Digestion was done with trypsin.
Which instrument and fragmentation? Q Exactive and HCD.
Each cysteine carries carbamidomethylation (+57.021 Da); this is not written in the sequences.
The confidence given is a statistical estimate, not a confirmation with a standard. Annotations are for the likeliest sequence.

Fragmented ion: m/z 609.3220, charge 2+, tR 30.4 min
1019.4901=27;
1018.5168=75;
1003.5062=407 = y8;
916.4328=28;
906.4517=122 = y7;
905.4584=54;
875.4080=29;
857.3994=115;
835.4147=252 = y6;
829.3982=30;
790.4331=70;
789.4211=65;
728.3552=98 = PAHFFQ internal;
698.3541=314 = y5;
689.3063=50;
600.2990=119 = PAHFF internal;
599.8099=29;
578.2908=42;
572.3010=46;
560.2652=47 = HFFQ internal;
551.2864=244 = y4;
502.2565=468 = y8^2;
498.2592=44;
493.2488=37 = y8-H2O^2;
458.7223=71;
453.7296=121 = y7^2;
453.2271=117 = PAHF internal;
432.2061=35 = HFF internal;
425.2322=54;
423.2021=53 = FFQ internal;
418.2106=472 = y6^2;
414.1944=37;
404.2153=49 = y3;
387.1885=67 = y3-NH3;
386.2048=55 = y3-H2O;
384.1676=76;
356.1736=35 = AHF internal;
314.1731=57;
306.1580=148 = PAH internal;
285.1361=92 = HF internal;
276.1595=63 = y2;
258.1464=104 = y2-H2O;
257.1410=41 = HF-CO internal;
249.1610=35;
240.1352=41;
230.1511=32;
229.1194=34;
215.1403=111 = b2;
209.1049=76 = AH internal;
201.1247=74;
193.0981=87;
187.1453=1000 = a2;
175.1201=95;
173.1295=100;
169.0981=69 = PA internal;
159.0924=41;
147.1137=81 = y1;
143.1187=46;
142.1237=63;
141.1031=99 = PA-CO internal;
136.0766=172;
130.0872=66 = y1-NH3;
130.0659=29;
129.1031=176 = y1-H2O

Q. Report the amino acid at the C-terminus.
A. Lysine (K)

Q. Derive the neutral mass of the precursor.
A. 1216.629 Da, obtained as 2 × (m/z − 1.00728).

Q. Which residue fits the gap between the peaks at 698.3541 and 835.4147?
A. With a residue mass of 137.0589, histidine (H) matches the gap of 137.0606.

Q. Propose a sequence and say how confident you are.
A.
* TIPAHFFQEK (prob. 99%)

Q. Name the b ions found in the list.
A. b2.